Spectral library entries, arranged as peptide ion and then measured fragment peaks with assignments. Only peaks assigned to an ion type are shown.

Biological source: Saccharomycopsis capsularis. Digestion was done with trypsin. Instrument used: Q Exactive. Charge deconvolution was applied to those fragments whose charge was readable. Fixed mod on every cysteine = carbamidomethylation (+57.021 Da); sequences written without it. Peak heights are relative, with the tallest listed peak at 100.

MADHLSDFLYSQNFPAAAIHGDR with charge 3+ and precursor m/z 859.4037
(101.071,5) immonium Q
(110.071,14) immonium H
(120.080,31) immonium F
(136.075,38) immonium Y
(141.102,5) int PA-CO
(169.097,8) int PA
(175.118,11) y1
(201.122,2) int LS
(216.097,9) int SQ
(234.123,4) int NF-CO
(240.133,4) int PAA
(242.615,3) y4²⁺
(243.108,4) int QN
(251.150,3) int HL
(262.117,3) int NF
(311.170,5) int PAAA
(330.138,8) y3-NH3
(347.166,8) y3
(370.194,3) y7²⁺
(427.171,4) a4
(453.209,2) int DHLS
(455.168,4) b4
(467.195,2) y4-NH3
(484.225,11) y4
(515.736,2) b9²⁺
(568.250,5) b5
(597.307,4) y5
(639.814,2) y12-H2O²⁺
(668.338,7) y6
(739.372,9) y7
(770.310,4) b7
(810.408,7) y8
(907.471,100) y9
(917.373,13) b8
(1030.460,21) b9
(1054.524,5) y10
(1193.521,5) b10
Reliability: 99%